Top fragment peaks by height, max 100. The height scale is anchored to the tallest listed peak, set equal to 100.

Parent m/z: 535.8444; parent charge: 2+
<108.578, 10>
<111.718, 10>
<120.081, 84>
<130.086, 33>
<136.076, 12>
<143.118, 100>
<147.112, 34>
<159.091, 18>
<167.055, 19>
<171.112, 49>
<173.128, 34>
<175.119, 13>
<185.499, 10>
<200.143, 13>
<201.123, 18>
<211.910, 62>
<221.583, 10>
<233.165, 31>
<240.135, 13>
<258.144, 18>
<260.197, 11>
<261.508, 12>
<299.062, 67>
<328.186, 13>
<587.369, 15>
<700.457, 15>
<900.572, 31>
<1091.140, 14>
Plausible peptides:
#1 VASLLVDLLK, secure, 99%
Mods: none
Molecular formula: C50H91N11O14
Calculated monoisotopic mass: 1069.6747 Da
Share of listed intensity explained: 50%
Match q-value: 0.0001
Species: Bacillus subtilis
Precursor neutral mass: 1069.674 Da
Annotation:
mz,ion
130.086,y1-17
143.118,a2
147.112,y1
171.112,b2
173.128,internal-SL-28
201.123,internal-SL
240.135,b3-18
258.144,b3
260.197,y2
328.186,internal-LVD
587.369,y5
700.457,y6
900.572,y8

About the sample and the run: Organism of origin: Bacillus subtilis subsp. subtilis str. 168. The sample: strain: 168. Protease used: trypsin. The instrument was Q Exactive.